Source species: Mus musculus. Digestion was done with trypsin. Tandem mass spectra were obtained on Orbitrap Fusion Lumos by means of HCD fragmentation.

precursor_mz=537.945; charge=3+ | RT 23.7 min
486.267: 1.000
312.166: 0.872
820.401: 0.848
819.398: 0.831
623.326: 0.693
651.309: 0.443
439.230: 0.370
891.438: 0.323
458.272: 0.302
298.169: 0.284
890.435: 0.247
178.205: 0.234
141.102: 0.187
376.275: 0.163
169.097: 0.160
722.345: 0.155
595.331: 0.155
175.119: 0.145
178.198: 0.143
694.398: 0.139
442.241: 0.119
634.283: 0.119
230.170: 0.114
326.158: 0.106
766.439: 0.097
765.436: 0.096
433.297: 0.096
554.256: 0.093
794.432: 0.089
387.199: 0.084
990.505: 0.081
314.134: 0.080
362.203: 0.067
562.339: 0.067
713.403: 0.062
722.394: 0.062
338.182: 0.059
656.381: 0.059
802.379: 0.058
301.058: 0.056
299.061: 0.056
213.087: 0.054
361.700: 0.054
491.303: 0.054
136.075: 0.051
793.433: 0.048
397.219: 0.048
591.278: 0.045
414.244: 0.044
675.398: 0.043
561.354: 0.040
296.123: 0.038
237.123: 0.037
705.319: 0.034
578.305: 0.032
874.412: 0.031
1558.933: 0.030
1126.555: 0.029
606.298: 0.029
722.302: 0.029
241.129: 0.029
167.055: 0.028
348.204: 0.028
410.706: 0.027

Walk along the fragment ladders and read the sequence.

The precursor m/z of 537.945 at charge 3+ translates to a neutral mass of 1610.813 Da.

y ions in order from the C-terminus, measured from water plus a proton (19.018):
y1 175.119: +156.101 = R
y2 338.182: +163.063 = Y
y3 439.230: +101.048 = T
y4 554.256: +115.026 = D
y5 651.309: +97.053 = P
y6 722.345: +71.036 = A
y7 819.398: +97.053 = P
y8 890.435: +71.037 = A
y10 1126.555: +236.120 = a gap, perhaps H + V
Step from the last y ion to MH+: 485.27 = a stretch that the mass alone does not identify

The b ions, taken from the N-terminus, build up from a proton (1.007):
b 387.199: +386.192 = a stretch that the mass alone does not identify
b 486.267: +99.068 = V
b 623.326: +137.059 = H
b 722.394: +99.068 = V
b 793.433: +71.039 = A

So far the sequence reads (386.192 Da)VHVAPAPDTYR, with masses in place of the unread parts.

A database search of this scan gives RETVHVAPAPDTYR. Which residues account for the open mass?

Gap 386.192 -> RET (386.191)
The peptide's calculated mass is 1610.817 Da.

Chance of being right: 0.99
Annotation: 175.12 = y1 | 338.18 = y2 | 439.23 = y3 | 554.26 = y4 | 651.31 = y5 | 326.16 = y5(2+) | 722.35 = y6 | 819.40 = y7 | 890.44 = y8 | 1126.56 = y10 | 387.20 = b3 | 486.27 = b4 | 623.33 = b5 | 312.17 = b5(2+) | 722.39 = b6 | 361.70 = b6(2+) | 793.43 = b7 | 397.22 = b7(2+) | 634.28 = y5-17 | 705.32 = y6-17 | 802.38 = y7-17 | 606.30 = b5-17 | 458.27 = a4 | 595.33 = a5 | 694.40 = a6 | 765.44 = a7 | 141.10 = internal-AP-28 | 169.10 = internal-AP | 213.09 = internal-PD | 296.12 = internal-PDT-18 | 314.13 = internal-PDT | 136.08 = imm(Y) | 820.40 = y7 13C